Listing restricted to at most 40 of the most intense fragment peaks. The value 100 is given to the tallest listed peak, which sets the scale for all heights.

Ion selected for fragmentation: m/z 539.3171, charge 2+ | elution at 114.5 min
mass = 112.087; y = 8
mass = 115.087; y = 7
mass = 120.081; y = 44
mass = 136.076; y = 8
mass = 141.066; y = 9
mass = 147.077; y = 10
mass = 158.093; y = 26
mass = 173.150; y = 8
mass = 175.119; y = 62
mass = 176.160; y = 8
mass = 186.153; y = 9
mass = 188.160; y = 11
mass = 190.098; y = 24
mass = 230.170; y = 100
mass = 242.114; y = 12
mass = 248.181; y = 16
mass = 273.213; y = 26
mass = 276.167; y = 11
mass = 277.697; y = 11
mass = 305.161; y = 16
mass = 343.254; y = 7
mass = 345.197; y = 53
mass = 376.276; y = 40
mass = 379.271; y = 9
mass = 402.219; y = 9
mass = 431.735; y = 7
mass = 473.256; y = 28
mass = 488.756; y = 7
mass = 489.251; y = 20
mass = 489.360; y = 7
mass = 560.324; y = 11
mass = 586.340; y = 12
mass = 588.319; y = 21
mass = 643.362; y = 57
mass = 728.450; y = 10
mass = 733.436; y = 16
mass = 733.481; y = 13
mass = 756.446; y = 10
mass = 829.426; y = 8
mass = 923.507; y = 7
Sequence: [+229.1629]-DQLGIFR - confident, 99%
Modified residues: a TMT 6/10/11-plex tag on the N-terminus
Elemental formula: C46[13C]4H81N12[15N]O13
Calculated monoisotopic mass: 1076.6181 Da
Error: +1.4 ppm
Backbone bonds with an ion: 6 of 6
Neutral mass: 1076.620 Da
Residues whose order the peaks leave open: none
Identified fragments: 175.119: y(1), 733.436: y(6), 345.197: b(1), 473.256: b(2), 586.340: b(3), 643.362: b(4), 756.446: b(5), 158.093: y(1)-NH3, 305.161: y(2)-NH3, 728.450: a(5), 112.087: immonium R-NH3, 120.081: immonium F, 230.170: intact tag

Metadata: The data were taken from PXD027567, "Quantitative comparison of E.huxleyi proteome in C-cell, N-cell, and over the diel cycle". The biological material was derived from Emiliania huxleyi. Proteins were subjected to digestion with trypsin. Which instrument and fragmentation? Q Exactive HF and HCD.